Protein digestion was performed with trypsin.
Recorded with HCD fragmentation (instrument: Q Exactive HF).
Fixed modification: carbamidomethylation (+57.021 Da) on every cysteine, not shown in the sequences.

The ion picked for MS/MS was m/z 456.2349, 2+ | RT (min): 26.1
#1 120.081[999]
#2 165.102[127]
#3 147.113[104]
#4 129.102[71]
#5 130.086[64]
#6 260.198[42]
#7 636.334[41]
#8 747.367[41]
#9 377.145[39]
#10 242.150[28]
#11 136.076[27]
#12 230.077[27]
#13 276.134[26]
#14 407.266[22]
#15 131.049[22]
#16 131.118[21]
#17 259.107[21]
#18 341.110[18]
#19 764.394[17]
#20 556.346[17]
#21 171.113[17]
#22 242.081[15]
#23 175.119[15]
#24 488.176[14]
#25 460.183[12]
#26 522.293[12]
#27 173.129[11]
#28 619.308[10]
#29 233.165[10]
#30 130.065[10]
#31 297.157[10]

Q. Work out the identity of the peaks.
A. 147.113 -> y(1) +K; 260.198 -> y(2) +L; 407.266 -> y(3) +F; 522.293 -> y(4) +D; 636.334 -> y(5) +N; 764.394 -> y(6) +Q; 276.134 -> b(2) +FQ; 129.102 -> y(1)-H2O; 130.086 -> y(1)-NH3; 619.308 -> y(5)-NH3; 747.367 -> y(6)-NH3; 259.107 -> b(2)-NH3; 488.176 -> b(4)-NH3; 230.077 -> internal ND; 377.145 -> internal NDF; 120.081 -> imm F

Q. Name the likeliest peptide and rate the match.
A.
#1 FQNDFLK - 99%

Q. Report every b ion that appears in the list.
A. b2.

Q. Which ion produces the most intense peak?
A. The ion imm F accounts for m/z 120.081: the immonium ion of phenylalanine.